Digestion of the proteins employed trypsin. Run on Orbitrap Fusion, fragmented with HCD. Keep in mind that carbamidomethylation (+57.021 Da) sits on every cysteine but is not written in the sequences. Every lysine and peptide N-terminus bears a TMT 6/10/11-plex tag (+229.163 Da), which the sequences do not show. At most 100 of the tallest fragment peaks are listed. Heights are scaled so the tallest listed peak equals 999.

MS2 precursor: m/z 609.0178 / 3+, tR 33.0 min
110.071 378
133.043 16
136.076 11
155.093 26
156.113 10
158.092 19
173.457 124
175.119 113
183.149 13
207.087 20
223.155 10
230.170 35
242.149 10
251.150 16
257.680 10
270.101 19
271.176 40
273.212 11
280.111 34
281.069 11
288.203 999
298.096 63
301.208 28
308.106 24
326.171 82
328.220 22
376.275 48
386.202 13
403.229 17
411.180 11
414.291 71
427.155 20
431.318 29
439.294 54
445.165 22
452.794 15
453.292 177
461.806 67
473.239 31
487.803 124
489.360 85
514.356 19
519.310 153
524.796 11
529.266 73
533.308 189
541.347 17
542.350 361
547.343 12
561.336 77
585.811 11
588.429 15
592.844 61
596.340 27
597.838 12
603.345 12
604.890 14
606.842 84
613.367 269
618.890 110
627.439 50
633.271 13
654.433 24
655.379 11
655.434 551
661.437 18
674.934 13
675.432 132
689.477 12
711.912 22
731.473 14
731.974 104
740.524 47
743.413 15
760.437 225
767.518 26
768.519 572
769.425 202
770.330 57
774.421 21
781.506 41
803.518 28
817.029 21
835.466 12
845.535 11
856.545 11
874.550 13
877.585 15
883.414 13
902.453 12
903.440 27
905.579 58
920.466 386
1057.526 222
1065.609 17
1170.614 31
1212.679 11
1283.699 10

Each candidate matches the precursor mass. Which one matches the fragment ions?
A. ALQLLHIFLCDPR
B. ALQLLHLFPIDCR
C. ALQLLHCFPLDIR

Candidate C. Matched b and y ions per candidate: 14 for A, 14 for B and 24 for C.

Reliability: very high, 99%
Peak labels: 110.071 is immonium H, 133.043 is immonium C(cam), 158.092 is y(1)-NH3, 175.119 is y(1), 223.155 is internal LH-CO, 230.170 is intact tag, 242.149 is internal LQ, 251.150 is internal LH, 270.101 is internal HC-CO, 271.176 is y(2)-NH3, 273.212 is a(1), 280.111 is internal CF-CO, 288.203 is y(2), 298.096 is internal HC, 301.208 is b(1), 308.106 is internal CF, 326.171 is internal PLD, 386.202 is y(3)-NH3, 403.229 is y(3), 411.180 is internal LHC, 414.291 is b(2), 445.165 is internal HCF, 453.292 is b(6)++, 473.239 is internal FPLD, 514.356 is a(3), 524.796 is b(7)-NH3++, 529.266 is y(8)++, 533.308 is b(7)++, 542.350 is b(3), 585.811 is y(9)++, 596.340 is y(5)-NH3, 597.838 is b(8)-H2O++, 603.345 is parent-NH3+++, 606.842 is b(8)++, 613.367 is y(5), 627.439 is a(4), 655.434 is b(4), 711.912 is b(10)++, 740.524 is a(5), 743.413 is y(6)-NH3, 760.437 is y(6), 768.519 is b(5), 769.425 is b(11)++, 877.585 is a(6), 902.453 is y(7)-H2O, 903.440 is y(7)-NH3, 905.579 is b(6), 920.466 is y(7), 1057.526 is y(8), 1065.609 is b(7), 1170.614 is y(9), 1212.679 is b(8), 1283.699 is y(10)